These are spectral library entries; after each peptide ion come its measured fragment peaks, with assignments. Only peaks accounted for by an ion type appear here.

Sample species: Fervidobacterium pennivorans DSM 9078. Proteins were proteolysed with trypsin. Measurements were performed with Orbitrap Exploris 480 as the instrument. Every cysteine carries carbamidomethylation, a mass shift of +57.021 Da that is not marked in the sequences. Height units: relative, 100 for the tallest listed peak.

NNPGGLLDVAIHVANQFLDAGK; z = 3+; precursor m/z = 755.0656
[120.081,10.71] Imm-F
[129.102,14.99] y1-H2O
[147.113,16.06] y1
[155.082,18.36] int PG
[201.098,29.30] a2
[204.134,38.29] y2
[212.066,90.34] b2-NH3
[212.103,33.43] int NP
[229.093,100.00] b2
[275.171,54.05] y3
[286.140,9.17] int DVA
[309.119,23.31] b3-NH3
[325.187,35.59] int PGGL
[326.146,11.28] b3
[366.141,11.56] b4-NH3
[390.198,32.60] y4
[399.224,13.75] int GLLD
[423.160,15.49] b5-NH3
[438.273,14.34] int PGGLL
[503.281,16.26] y5
[553.298,41.12] int PGGLLD
[600.312,29.20] y11++
[650.348,21.05] y6
[679.039,52.29] y20+++
[692.375,9.15] y13++
[741.906,22.71] y14++
[799.420,25.07] y15++
[855.963,32.87] y16++
[892.455,26.98] y8
[941.012,19.23] y18++
[941.516,26.04] y18++ M+1
[963.488,87.70] y9
[969.524,42.93] y19++
[1018.053,66.43] y20++
[1062.560,56.18] y10
[1199.617,77.33] y11
[1312.707,21.07] y12
[1383.740,26.31] y13
[1597.835,14.23] y15
Certainty: almost certain, 99%

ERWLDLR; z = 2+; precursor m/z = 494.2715
[158.092,6.11] y1-NH3
[159.091,6.74] Imm-W
[175.119,20.31] y1
[269.124,8.06] b2-NH3
[271.176,5.06] y2-NH3
[286.151,5.45] b2
[288.203,100.00] y2
[403.231,3.53] y3
[415.196,1.65] int WLD
[421.239,1.33] y6-NH3++
[429.750,5.98] y6++
[455.202,1.96] b3-NH3
[485.266,5.22] parent-H2O++
[516.313,3.27] y4
[557.320,1.75] a4
[571.299,5.84] int RWLD
[585.316,2.50] b4
[682.330,4.29] b5-H2O
[700.340,67.63] b5
[702.388,9.81] y5
[813.425,2.82] b6
Certainty: almost certain, 99%

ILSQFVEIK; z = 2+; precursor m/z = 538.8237
[120.081,67.29] Imm-F
[129.103,100.00] y1-H2O
[130.087,25.15] y1-NH3
[147.113,28.88] y1
[199.181,28.81] a2
[227.176,8.17] b2
[260.198,5.44] y2
[363.167,5.80] int SQF
[371.231,4.03] y3-H2O
[376.185,3.32] int FVE
[389.241,4.21] y3
[488.309,4.09] y4
[635.378,6.28] y5
[850.468,26.42] y7
[963.554,7.27] y8
Certainty: almost certain, 99%

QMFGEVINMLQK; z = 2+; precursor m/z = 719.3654
[120.081,100.00] Imm-F
[129.102,30.24] y1-H2O
[130.086,19.43] y1-NH3
[147.113,35.01] y1
[232.111,22.18] a2
[242.095,10.61] b2-H2O
[257.161,9.50] y2-H2O
[258.145,27.34] y2-NH3
[260.106,14.80] b2
[275.172,9.68] y2
[334.139,16.36] int FGE
[359.175,10.22] int INM
[388.255,9.56] y3
[390.147,12.21] b3-NH3
[633.338,18.45] y5
[746.421,19.33] y6
[845.489,17.42] y7
[901.427,8.86] b8-H2O
[1031.555,25.19] y9
[1178.625,18.67] y10
Certainty: almost certain, 99%

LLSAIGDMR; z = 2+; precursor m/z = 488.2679
[131.082,3.74] int SA-CO
[143.118,8.72] int IG-CO
[158.092,7.43] y1-NH3
[159.076,4.52] int SA
[171.113,41.27] int IG
[175.119,41.38] y1
[185.128,3.78] int AI
[199.180,96.97] a2
[201.123,11.34] int LS
[227.175,39.89] b2
[254.150,4.29] int LSA-H2O
[272.160,4.35] int LSA
[296.196,8.88] b3-H2O
[306.159,59.24] y2
[314.207,4.58] b3
[367.234,4.43] b4-H2O
[461.180,3.78] y4-NH3
[478.207,17.17] y4
[591.290,14.57] y5
[662.329,14.39] y6
[749.360,100.00] y7
[862.445,13.48] y8
Certainty: almost certain, 99%